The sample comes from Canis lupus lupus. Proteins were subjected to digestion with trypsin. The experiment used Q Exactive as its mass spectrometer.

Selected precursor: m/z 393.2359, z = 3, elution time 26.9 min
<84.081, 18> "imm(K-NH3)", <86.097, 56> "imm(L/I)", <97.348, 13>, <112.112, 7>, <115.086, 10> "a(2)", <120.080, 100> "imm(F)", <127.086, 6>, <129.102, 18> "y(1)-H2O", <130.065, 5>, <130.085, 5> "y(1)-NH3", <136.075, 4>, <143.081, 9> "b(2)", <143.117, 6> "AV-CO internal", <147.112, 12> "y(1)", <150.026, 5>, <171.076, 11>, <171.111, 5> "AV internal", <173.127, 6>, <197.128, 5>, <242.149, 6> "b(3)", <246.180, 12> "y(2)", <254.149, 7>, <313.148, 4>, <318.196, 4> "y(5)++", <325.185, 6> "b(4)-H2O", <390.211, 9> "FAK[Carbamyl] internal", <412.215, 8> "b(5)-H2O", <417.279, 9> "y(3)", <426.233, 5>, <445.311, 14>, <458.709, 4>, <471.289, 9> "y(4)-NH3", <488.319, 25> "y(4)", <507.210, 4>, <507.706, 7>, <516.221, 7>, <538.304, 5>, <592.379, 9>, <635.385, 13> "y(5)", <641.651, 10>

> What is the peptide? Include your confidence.
AAVTSLFAK[Carbamyl]VK, probability 0.90

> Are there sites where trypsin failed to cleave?
No missed cleavages.

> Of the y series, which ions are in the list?
y1, y2, y3, y4 and y5.

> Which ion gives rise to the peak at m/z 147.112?
The peak at m/z 147.112 is the ion y(1), which here means the last residue (K), charge 1+.

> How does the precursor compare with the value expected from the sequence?
Computed m/z 393.2362, giving -0.7 ppm error.